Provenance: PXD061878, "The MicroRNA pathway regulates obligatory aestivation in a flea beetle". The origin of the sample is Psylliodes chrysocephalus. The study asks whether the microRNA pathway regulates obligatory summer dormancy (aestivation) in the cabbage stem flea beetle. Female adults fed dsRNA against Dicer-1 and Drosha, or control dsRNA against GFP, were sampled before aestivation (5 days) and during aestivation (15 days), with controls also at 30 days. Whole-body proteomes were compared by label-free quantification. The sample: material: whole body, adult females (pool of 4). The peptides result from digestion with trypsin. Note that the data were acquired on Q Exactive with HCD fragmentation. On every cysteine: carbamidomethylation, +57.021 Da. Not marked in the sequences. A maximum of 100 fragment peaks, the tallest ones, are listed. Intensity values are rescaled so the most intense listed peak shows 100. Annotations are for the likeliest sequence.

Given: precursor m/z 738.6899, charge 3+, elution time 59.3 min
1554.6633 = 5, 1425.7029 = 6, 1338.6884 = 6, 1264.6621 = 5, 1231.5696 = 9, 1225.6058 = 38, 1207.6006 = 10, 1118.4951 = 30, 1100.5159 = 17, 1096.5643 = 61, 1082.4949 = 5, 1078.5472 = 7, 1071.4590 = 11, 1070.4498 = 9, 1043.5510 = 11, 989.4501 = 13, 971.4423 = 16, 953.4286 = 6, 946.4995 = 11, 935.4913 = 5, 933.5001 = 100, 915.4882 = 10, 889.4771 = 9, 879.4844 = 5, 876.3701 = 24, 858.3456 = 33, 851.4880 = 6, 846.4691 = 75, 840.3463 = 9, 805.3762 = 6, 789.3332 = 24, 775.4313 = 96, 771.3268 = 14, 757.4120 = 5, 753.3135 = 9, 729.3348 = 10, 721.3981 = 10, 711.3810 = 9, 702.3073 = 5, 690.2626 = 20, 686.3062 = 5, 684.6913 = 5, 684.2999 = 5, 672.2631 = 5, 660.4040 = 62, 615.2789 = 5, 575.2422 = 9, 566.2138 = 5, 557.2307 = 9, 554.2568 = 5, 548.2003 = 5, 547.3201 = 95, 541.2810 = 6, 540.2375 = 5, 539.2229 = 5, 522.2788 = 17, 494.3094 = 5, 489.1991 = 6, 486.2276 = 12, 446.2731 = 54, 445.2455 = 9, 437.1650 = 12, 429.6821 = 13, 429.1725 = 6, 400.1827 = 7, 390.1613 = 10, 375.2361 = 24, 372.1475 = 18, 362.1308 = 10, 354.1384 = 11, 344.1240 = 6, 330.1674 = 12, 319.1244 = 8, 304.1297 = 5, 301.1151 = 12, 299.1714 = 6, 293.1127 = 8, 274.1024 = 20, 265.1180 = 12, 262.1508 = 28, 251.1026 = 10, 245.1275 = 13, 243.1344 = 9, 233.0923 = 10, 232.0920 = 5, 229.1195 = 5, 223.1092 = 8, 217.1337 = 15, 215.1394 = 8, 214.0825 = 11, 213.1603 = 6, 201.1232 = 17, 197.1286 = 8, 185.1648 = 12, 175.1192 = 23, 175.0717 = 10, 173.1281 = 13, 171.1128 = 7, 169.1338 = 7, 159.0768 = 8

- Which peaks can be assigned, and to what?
  933.5001 y9 | 775.4313 y7 | 547.3201 y5 | 846.4691 y8 | 660.4040 y6 | 1096.5643 y10 | 446.2731 y4 | 1225.6058 y11 | 1118.4951 b13 | 262.1508 y2 | 789.3332 b10 | 375.2361 y3 | 876.3701 b11 | 175.1192 y1 | 690.2626 b9 | 274.1024 SAD internal | 372.1475 b5-H2O | 201.1232 SI internal | 971.4423 b12-H2O | 771.3268 b10-H2O | 245.1275 y2-NH3 | 173.1281 SI-CO internal | 989.4501 b12 | 330.1674 SIE internal | 301.1151 b4-H2O | 265.1180 EY-CO internal | 437.1650 YSAD internal | 214.0825 b3-H2O | 175.0717 b2 | 1207.6006 y11-H2O | 915.4882 y9-H2O | 251.1026 YS internal | 233.0923 YS-H2O internal | 390.1613 b5 | 243.1344 IE internal | 557.2307 b8-H2O | 575.2422 b8 | 197.1286 LT-H2O internal | 159.0768 SA internal | 215.1394 LT internal | 223.1092 YS-CO internal | 319.1244 b4 | 293.1127 EY internal | 1078.5472 y10-H2O | 1338.6884 y12 | 429.1725 b6-H2O | 672.2631 b9-H2O | 1554.6633 b17 | 232.0920 b3 | 229.1195 DL internal

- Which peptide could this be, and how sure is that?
  SSGSAGGADVSIEYSADLTALSR [99%]